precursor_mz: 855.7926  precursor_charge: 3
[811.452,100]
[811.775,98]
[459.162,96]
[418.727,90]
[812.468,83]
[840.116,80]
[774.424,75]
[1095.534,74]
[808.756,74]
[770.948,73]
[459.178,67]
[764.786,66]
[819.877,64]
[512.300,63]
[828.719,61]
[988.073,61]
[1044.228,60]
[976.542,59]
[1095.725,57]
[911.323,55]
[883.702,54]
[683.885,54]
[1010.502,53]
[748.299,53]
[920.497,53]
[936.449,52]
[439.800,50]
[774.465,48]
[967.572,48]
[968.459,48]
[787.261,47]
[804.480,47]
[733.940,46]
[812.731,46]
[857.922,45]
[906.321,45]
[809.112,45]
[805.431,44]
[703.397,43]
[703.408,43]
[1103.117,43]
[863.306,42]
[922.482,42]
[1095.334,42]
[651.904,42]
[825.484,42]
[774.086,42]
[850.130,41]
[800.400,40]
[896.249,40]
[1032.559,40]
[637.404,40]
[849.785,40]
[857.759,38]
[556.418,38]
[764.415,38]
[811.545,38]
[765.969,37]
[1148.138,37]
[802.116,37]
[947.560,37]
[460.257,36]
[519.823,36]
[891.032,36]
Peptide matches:
* (ac)-TEADVNPKAYPLADAHLTKKLLD (prob. 50%)
* anything else (prob. 50%)
Measured neutral mass: 2564.356 Da
Ion assignments: b_4+ = 459.178; y_9++ = 519.823; p-H2O+++ = 849.785; p-NH3+++ = 850.130; y_17++ = 947.560; b_9+ = 968.459; y_20-NH3++ = 1103.117

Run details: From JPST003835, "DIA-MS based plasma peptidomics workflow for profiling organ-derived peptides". The sample was sourced from Mus musculus. The peptides were not produced by a protease digestion step. Acquisition instrument: timsTOF HT.